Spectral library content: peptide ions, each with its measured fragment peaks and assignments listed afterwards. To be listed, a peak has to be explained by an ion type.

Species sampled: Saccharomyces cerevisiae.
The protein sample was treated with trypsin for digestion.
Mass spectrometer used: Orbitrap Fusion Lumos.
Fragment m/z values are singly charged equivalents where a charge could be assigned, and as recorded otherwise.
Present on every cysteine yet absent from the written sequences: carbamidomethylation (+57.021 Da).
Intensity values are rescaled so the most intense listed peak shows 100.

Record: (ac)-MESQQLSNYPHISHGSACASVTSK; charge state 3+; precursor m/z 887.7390
202.082 7 internal SN
216.098 25 internal SQ
234.144 13 y_2
235.119 17 internal PH
257.125 11 internal QQ
303.101 28 b_2
327.130 26 internal ESQ-H2O
335.193 33 y_3
344.156 17 internal SQQ
345.141 11 internal ESQ
372.124 14 b_3-H2O
390.133 10 b_3
457.237 7 internal SQQL
521.294 8 y_5
646.251 19 b_5
712.340 14 y_14-H2O^2+
721.341 18 y_14^2+
759.332 9 b_6
851.403 16 y_16^2+
967.454 40 y_10
1064.000 22 y_20-NH3^2+
1104.511 12 y_11
1191.543 58 y_12
1304.623 18 y_13
1538.740 100 y_15
1815.844 29 y_17
1902.877 80 y_18
2015.958 74 y_19
2255.049 21 y_21-NH3
How sure: 99%